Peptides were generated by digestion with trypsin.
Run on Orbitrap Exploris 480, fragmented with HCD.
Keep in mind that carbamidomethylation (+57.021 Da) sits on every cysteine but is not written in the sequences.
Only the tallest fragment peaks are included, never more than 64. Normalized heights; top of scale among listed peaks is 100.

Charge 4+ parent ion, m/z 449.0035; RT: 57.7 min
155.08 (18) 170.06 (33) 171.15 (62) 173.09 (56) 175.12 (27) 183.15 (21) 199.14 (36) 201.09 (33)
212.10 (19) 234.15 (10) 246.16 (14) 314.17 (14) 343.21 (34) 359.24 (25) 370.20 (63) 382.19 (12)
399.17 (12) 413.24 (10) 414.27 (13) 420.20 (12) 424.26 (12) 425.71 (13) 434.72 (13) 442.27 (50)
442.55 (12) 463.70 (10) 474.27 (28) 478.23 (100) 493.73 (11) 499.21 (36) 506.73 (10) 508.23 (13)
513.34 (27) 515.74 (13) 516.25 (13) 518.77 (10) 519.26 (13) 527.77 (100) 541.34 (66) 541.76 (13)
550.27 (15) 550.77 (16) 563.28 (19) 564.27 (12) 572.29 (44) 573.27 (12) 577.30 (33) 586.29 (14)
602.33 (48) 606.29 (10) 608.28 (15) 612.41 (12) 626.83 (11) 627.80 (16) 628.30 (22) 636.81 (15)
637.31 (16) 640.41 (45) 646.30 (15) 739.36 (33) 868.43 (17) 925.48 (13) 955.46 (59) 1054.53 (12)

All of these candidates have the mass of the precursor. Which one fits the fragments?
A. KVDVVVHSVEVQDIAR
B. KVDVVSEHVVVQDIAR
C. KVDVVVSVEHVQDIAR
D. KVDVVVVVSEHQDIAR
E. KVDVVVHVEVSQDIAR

Answer: D, KVDVVVVVSEHQDIAR.

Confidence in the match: secure
What each peak is: int. VV-CO at 171.15, y1 at 175.12, int. VV at 199.14, y2 at 246.16, int. VDV at 314.17, y3 at 359.24, y6++ at 370.20, int. VDVV at 413.24, a4 at 414.27, b4-H2O at 424.26, y7-H2O++ at 425.71, y7++ at 434.72, b4 at 442.27, y4 at 474.27, y8++ at 478.23, a5 at 513.34, y9-H2O++ at 518.77, y9-NH3++ at 519.26, y9++ at 527.77, b5 at 541.34, y10++ at 577.30, y5 at 602.33, a6 at 612.41, y11++ at 626.83, b6 at 640.41, y7 at 868.43, y8 at 955.46, y9 at 1054.53